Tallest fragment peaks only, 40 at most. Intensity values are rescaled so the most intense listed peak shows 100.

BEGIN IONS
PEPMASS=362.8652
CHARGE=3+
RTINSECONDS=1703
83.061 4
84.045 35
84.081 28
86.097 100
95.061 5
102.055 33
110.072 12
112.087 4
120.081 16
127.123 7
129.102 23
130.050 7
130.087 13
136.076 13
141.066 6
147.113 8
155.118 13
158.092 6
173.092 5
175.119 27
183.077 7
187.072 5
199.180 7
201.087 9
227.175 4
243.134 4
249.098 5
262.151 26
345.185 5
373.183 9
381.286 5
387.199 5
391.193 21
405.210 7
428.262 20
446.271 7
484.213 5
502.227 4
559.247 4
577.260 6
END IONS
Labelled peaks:
175.119 → y1 +R
262.151 → y2 +S
391.193 → y3 +E
577.260 → y5 +GE
155.118 → b1 +[Delta:H(2)C(2)]-K
381.286 → b3 +LL
158.092 → y1-NH3
373.183 → y3-H2O
502.227 → y4-H2O
559.247 → y5-H2O
127.123 → a1
187.072 → internal EG
199.180 → internal LL-CO
227.175 → internal LL
243.134 → internal LE
84.045 → imm E-H2O
84.081 → imm K-NH3
86.097 → imm L/I
102.055 → imm E
112.087 → imm R-NH3
Candidate: [Delta:H(2)C(2)]-KLLEGEESR, probability 80%
Precursor neutral mass: 1085.574 Da

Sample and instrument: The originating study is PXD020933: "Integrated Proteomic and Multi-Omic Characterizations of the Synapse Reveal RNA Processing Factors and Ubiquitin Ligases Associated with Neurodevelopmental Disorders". The study covers Homo sapiens and Mus musculus. Experimental condition: strain: hiPSC-derived induced neurons; material: induced neurons; time: 3 weeks; extract: postsynaptic density fraction. The proteins underwent trypsin digestion. Mass spectrometer: Q Exactive. Fragmentation method: HCD.